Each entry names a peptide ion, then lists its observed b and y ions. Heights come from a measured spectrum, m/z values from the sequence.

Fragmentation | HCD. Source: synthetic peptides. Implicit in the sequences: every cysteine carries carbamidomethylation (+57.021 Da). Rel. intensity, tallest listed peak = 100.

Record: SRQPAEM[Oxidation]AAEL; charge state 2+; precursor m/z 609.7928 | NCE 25
132.102 9 (y1)
244.140 7 (b2)
261.145 20 (y2)
332.182 4 (y3)
372.199 15 (b3)
403.219 5 (y4)
408.687 17 (b7²⁺)
444.206 68 (b8²⁺)
479.724 85 (b9²⁺)
540.289 9 (b5)
544.245 100 (b10²⁺)
550.254 4 (y5)
669.331 14 (b6)
816.367 20 (b7)
847.387 7 (y8)
887.404 32 (b8)
958.441 81 (b9)
1087.484 23 (b10)

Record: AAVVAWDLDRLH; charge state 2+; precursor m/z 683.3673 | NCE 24
143.081 8 (b2)
156.077 68 (y1)
242.150 100 (b3)
269.161 10 (y2)
341.218 57 (b4)
412.255 47 (b5)
425.262 25 (y3)
477.743 10 (y7²⁺)
513.262 28 (y8²⁺)
540.289 14 (y4)
549.291 7 (b10²⁺)
562.796 65 (y9²⁺)
598.335 13 (b6)
612.330 40 (y10²⁺)
647.849 9 (y11²⁺)
653.373 28 (y5)
713.362 7 (b7)
768.400 59 (y6)
826.446 3 (b8)
941.473 6 (b9)
954.479 98 (y7)
1025.516 94 (y8)
1097.574 10 (b10)
1124.585 31 (y9)
1210.658 40 (b11)
1223.653 3 (y10)

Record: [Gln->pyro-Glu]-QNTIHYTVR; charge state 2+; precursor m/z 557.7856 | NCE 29
175.119 25 (y1)
226.082 4 (b2)
274.187 8 (y2)
327.130 38 (b3)
338.182 100 (y5²⁺)
375.235 38 (y3)
394.724 15 (y6²⁺)
440.214 5 (b4)
445.248 10 (y7²⁺)
502.270 2 (y8²⁺)
538.298 91 (y4)
577.273 35 (b5)
675.357 83 (y5)
740.336 6 (b6)
788.441 6 (y6)
841.384 4 (b7)
889.489 1 (y7)
940.452 2 (b8)